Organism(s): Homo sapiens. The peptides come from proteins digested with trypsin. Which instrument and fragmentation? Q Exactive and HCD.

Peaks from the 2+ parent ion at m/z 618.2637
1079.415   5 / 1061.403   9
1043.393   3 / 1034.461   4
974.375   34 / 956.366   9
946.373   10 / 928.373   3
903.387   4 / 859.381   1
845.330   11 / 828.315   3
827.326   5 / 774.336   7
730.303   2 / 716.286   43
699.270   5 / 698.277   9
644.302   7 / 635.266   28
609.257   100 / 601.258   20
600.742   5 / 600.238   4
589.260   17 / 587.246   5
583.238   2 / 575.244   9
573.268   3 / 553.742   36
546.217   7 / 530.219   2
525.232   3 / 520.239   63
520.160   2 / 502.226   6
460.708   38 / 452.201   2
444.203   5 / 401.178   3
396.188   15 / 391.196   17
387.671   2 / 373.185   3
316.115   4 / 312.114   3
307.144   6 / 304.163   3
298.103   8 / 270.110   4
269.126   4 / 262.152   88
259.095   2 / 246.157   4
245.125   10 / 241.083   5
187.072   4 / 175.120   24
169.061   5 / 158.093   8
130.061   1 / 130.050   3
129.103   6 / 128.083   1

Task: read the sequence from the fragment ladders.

The neutral mass calculated from the precursor m/z 618.2637 and charge 2+ is 1234.513 Da.

y series, read from the C-terminus, starting from water plus a proton (19.018):
y1 175.120: +156.102 = R
y2 262.152: +87.032 = S
y3 391.196: +129.044 = E
y4 520.239: +129.043 = E
y5 635.266: +115.027 = D
Between the last y ion and the whole peptide (MH+): 600.25 = residues left unassigned

b series, reading in from the N-terminus, initial value a proton (1.007):
b 187.072: +186.065 = maybe W, or A + D, or E + G; order not shown
b 316.115: +129.043 = E
b 601.258: +285.143 = maybe E + R, or V + W; order not shown
b 716.286: +115.028 = D
b 845.330: +129.044 = E
b 974.375: +129.045 = E
b 1061.403: +87.028 = S
The last b ion falls 156.11 short of MH+ minus water, which corresponds to R

Sequence with mass gaps: [186.065]E[285.143]DEESR.

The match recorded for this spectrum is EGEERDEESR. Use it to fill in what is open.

186.065 = EG (calculated 186.064)
285.143 = ER (calculated 285.144)
Peptide mass: 1234.506 Da (calculated).

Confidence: 99%
Marked peaks:
158.093  y1-NH3
169.061  b2-H2O
175.120  y1
187.072  b2
241.083  internal EE-H2O
245.125  y2-NH3
259.095  internal EE
262.152  y2
298.103  b3-H2O
316.115  b3
373.185  y3-H2O
387.671  y6-NH3²⁺
391.196  y3
396.188  y6²⁺
401.178  internal ERD
452.201  y7-NH3²⁺
460.708  y7²⁺
502.226  y4-H2O
520.239  y4
525.232  y8²⁺
530.219  internal EERD
553.742  y9²⁺
573.268  a5
601.258  b5
609.257  prec-H2O²⁺
635.266  y5
698.277  b6-H2O
716.286  b6
774.336  y6-NH3
827.326  b7-H2O
845.330  b7
903.387  y7-NH3
946.373  a8
956.366  b8-H2O
974.375  b8
1043.393  b9-H2O
1061.403  b9